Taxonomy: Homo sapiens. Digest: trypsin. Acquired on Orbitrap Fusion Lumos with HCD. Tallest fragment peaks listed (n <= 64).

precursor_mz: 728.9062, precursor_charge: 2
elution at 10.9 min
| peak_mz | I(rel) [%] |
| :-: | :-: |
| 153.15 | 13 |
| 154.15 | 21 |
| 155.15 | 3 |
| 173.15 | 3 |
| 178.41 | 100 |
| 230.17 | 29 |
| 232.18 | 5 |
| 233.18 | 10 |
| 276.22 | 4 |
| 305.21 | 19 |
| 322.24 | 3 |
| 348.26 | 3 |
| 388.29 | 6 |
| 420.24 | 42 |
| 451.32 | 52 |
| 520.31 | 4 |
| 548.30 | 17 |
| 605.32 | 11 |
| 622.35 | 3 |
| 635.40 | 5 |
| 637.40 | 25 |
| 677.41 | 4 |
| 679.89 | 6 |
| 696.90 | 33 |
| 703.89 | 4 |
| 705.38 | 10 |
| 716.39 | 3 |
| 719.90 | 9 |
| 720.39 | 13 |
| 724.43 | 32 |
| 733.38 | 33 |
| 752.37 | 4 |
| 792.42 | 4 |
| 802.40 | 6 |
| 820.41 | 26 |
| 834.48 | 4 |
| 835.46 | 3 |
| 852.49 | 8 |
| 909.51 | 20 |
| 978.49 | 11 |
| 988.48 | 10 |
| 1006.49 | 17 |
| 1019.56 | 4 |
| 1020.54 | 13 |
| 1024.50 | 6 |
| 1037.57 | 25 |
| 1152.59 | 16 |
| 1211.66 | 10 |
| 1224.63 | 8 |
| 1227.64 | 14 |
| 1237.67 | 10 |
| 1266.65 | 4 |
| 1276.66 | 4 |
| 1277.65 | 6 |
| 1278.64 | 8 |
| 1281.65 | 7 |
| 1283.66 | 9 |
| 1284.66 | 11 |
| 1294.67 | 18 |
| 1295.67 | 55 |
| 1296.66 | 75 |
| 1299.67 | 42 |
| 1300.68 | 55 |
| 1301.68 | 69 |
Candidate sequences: {"[TMTpro]-DQGQSWK[TMTpro]": "99%"}
Theoretical neutral mass: 1455.7967 Da; Backbone bonds with an ion: 6 of 6; Protein: Glutathione S-transferase P (GSTP1, P09211); Species: Homo sapiens; Peptide ends: one end was not made by the enzyme
Explained peaks: [(451.32, "y1"), (420.24, "b1"), (733.38, "b4"), (724.43, "y3"), (820.41, "b5"), (1037.57, "y6"), (637.40, "y2"), (909.51, "y5"), (305.21, "cleaved tag"), (548.30, "b2"), (1006.49, "b6"), (720.39, "precursor-17(2+)"), (1020.54, "y6-17"), (605.32, "b3"), (978.49, "a6"), (705.38, "a4"), (988.48, "b6-18"), (719.90, "precursor-18(2+)"), (852.49, "y4"), (802.40, "b5-18"), (792.42, "a5"), (1019.56, "y6-18"), (520.31, "a2"), (834.48, "y4-18"), (835.46, "y4-17")]